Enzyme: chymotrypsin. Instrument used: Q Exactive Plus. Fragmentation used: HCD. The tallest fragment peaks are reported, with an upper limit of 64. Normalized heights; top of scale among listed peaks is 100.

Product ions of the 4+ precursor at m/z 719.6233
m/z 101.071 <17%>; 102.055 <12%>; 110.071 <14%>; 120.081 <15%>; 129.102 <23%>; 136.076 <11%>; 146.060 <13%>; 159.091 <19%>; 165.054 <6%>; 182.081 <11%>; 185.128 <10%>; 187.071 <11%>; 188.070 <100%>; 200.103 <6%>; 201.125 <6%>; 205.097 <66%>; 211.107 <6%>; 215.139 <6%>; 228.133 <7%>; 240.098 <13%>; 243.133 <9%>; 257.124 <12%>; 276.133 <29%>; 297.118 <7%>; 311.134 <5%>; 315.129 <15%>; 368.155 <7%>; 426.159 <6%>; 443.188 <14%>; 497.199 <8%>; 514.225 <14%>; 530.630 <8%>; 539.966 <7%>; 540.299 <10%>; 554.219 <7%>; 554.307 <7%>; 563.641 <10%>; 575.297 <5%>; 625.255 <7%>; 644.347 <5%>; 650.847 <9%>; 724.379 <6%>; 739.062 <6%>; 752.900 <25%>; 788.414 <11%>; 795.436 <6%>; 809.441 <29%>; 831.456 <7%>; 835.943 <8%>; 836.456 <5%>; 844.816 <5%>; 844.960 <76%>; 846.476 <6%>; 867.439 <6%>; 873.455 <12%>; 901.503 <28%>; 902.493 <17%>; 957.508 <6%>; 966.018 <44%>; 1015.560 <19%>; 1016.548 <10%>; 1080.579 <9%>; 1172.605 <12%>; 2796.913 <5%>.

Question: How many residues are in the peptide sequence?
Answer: 27 amino acid residues.

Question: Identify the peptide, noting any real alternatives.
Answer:
#1 ASKC[Carbamidomethyl]KGAAVKLADFGLAIEVQGEQQAW (confidence 0.99)

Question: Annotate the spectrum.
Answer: imm Q at 101.07 | imm E at 102.06 | imm F at 120.08 | imm W at 159.09 | internal LA at 185.13 | internal AD at 187.07 | internal QA at 200.10 | y_1 at 205.10 | internal IE-CO at 215.14 | internal VQ at 228.13 | internal IE at 243.13 | internal QQ at 257.12 | y_2 at 276.13 | internal QGE-H2O at 297.12 | internal QGE at 315.13 | internal QGEQ at 443.19 | b_16+++ at 539.97 | b_16+++ M+1 at 540.30 | b_17+++ at 563.64 | b_5 at 575.30 | b_19+++ at 644.35 | b_13++ at 650.85 | b_14++ at 724.38 | b_22+++ at 739.06 | b_15++ at 752.90 | b_16++ at 809.44 | b_17-H2O++ at 835.94 | b_17-NH3++ at 836.46 | b_17++ at 844.96 | b_25+++ at 867.44 | b_9 at 873.46 | b_18++ at 901.50 | b_19-NH3++ at 957.51 | b_19++ at 966.02 | b_20++ at 1015.56 | b_23++ at 1172.61

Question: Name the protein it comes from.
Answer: Calcium/calmodulin-dependent protein kinase type II subunit gamma (CAMK2G, Q13555), residues 145 to 171.